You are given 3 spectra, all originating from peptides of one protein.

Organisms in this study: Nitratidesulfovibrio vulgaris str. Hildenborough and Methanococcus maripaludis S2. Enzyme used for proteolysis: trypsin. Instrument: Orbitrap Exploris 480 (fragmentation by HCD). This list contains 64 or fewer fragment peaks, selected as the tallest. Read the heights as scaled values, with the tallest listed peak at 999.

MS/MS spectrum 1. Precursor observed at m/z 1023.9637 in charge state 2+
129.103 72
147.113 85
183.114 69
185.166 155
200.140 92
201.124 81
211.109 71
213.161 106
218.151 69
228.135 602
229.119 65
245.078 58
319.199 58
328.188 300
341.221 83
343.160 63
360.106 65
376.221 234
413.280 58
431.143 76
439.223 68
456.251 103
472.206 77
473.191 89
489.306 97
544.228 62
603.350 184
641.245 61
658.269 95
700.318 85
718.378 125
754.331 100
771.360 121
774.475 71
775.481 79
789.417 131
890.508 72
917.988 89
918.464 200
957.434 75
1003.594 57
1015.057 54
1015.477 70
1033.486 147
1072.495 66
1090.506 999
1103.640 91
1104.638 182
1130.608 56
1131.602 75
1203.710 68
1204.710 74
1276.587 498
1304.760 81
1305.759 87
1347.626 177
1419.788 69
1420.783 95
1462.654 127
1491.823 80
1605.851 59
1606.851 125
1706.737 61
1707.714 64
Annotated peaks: 147.113: y1 +K, 218.151: y2 +A, 319.199: y3 +T, 376.221: y4 +G, 489.306: y5 +L, 603.350: y6 +N, 718.378: y7 +D, 789.417: y8 +A, 918.464: y9 +E, 1033.486: y10 +D, 1090.506: y11 +G, 1276.587: y12 +W, 1347.626: y13 +A, 1462.654: y14 +D, 1706.737: y16 +DE, 228.135: b2 +LN, 341.221: b3 +L, 456.251: b4 +D, 700.318: b6 +ED, 771.360: b7 +A, 957.434: b8 +W, 129.103: y1-H2O, 201.124: y2-NH3, 1015.477: y10-H2O, 1072.495: y11-H2O, 211.109: b2-NH3, 439.223: b4-NH3, 754.331: b7-NH3, 200.140: a2, 229.119: int. LD, 245.078: int. DE, 343.160: int. NLD, 360.106: int. DED, 431.143: int. DEDA, 472.206: int. NLDE, 473.191: int. LDED
Best match: LNLDEDAWGDEADNLGTAK
Confidence in the match: 90%

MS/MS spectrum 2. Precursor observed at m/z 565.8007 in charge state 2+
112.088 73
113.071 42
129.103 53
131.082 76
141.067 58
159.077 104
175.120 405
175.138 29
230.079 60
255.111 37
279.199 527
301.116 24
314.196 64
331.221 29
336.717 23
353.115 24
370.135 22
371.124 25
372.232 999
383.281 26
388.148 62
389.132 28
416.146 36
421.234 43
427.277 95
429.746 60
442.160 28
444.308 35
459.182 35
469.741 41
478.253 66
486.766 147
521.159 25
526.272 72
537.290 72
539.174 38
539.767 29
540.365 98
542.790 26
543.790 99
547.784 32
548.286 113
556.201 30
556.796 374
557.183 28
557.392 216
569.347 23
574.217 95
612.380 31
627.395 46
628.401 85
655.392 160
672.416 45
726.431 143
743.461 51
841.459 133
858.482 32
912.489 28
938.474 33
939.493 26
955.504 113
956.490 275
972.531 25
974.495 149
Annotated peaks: 175.120: y1 +R, 331.221: y2 +R, 444.308: y3 +L, 557.392: y4 +L, 672.416: y5 +D, 336.717: y5++, 743.461: y6 +A, 372.232: y6++, 858.482: y7 +D, 429.746: y7++, 972.531: y8 +N, 486.766: y8++, 537.290: y9++ +T, 159.077: b2 +GT, 388.148: b4 +ND, 459.182: b5 +A, 574.217: b6 +D, 956.490: b9 +LLR, 314.196: y2-NH3, 427.277: y3-NH3, 540.365: y4-NH3, 655.392: y5-NH3, 726.431: y6-NH3, 841.459: y7-NH3, 421.234: y7-NH3++, 955.504: y8-NH3, 478.253: y8-NH3++, 141.067: b2-H2O, 255.111: b3-H2O, 370.135: b4-H2O, 371.124: b4-NH3, 442.160: b5-NH3, 556.201: b6-H2O, 557.183: b6-NH3, 938.474: b9-H2O, 469.741: b9-H2O++, 131.082: a2, 556.796: prec-H2O++, 230.079: int. ND, 301.116: int. NDA, 383.281: int. LLR, 416.146: int. NDAD, 112.088: imm. R-NH3
Best match: GTNDADLLRR
Confidence in the match: 99%

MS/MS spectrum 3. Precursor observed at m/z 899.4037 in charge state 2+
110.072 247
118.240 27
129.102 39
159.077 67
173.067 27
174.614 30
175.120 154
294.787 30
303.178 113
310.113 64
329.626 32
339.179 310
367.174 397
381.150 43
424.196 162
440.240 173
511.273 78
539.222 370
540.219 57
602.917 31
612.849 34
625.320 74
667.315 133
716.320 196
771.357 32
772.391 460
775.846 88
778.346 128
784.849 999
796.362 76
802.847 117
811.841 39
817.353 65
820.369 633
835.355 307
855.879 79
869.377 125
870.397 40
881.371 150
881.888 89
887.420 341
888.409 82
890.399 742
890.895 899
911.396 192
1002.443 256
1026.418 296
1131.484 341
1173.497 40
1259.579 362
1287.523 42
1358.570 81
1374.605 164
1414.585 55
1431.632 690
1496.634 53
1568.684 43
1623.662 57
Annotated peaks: 175.120: y1 +R, 303.178: y2 +Q, 440.240: y3 +H, 511.273: y4 +A, 625.320: y5 +N, 772.391: y6 +F, 887.420: y7 +D, 1002.443: y8 +D, 1131.484: y9 +E, 1259.579: y10 +K, 1374.605: y11 +D, 1431.632: y12 +G, 716.320: y12++, 1568.684: y13 +H, 784.849: y13++, 820.369: y14++ +A, 855.879: y15++ +A, 159.077: b2 +SA, 367.174: b4 +AH, 424.196: b5 +G, 539.222: b6 +D, 667.315: b7 +K, 796.362: b8 +E, 911.396: b9 +D, 1026.418: b10 +D, 1173.497: b11 +F, 1287.523: b12 +N, 1358.570: b13 +A, 1623.662: b15 +HQ, 870.397: y7-NH3, 1414.585: y12-NH3, 775.846: y13-H2O++, 778.346: b8-H2O, 339.179: a4, 890.399: prec-H2O++, 890.895: prec-NH3++, 310.113: int. HGD, 110.072: imm. H
Best match: SAAHGDKEDDFNAHQR
Confidence in the match: 99%

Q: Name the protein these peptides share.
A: Porin (DVU_0273, Q72FE1, Nitratidesulfovibrio vulgaris).

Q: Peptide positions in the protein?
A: SAAHGDKEDDFNAHQR (78-93), GTNDADLLRR (419-428), LNLDEDAWGDEADNLGTAK (477-495).

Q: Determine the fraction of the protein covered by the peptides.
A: The sequence coverage is 45 of 505 residues, equal to 9%.